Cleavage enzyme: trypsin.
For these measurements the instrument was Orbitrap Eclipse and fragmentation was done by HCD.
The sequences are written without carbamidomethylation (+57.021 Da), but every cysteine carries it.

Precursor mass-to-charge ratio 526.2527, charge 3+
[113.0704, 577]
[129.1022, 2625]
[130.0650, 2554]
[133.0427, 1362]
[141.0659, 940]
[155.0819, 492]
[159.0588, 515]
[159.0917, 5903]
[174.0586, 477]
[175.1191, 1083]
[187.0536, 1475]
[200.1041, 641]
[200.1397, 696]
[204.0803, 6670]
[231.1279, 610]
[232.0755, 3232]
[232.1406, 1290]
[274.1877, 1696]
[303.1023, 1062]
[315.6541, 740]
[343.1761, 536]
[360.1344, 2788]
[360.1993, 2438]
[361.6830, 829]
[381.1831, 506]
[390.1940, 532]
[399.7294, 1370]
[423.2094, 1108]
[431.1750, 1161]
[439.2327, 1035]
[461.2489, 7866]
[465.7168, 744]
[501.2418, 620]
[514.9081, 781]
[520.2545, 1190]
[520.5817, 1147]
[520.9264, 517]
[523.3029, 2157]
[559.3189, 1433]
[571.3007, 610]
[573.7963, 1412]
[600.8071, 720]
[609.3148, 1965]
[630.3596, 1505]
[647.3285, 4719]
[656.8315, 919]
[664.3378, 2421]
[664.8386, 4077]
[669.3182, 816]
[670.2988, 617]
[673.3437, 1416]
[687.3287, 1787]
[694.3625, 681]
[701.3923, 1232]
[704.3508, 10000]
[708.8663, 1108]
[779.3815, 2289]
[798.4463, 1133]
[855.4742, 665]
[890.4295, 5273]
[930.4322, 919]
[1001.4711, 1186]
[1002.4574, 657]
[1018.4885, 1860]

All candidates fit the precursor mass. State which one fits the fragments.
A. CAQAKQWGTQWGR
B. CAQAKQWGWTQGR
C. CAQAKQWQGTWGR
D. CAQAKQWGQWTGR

Result: B, CAQAKQWGWTQGR. Count the b and y ions that match: 16 for A, 19 for B, 15 for C and 16 for D.

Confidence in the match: 99%
Annotated peaks: 133.04: a1 | 159.09: immonium W | 175.12: y1 | 200.10: internal-AQ | 200.14: internal-AK | 204.08: a2 | 231.13: y4++ | 232.08: b2 | 232.14: y2 | 315.65: y5-NH3++ | 343.18: y3-NH3 | 360.13: b3 | 360.20: y3 | 431.18: b4 | 461.25: y4 | 465.72: b8++ | 520.25: prec-H2O+++ | 520.58: prec-NH3+++ | 573.80: y9++ | 600.81: y10-NH3++ | 609.31: y10++ | 647.33: y5 | 664.34: y11-H2O++ | 664.84: y11-NH3++ | 669.32: b6-H2O | 670.30: b6-NH3 | 673.34: y11++ | 687.33: b6 | 704.35: y6 | 708.87: y12++ | 890.43: y7 | 930.43: b8 | 1001.47: y8-NH3 | 1018.49: y8
Another precursor seems to contribute: GRPGPEGAGPAAGLDVR, 3+, precursor 526.28. Ions: 274.19: y2 | 559.32: y5 | 630.36: y6 | 701.39: y7 | 779.38: b9 | 798.45: y8 | 855.47: y9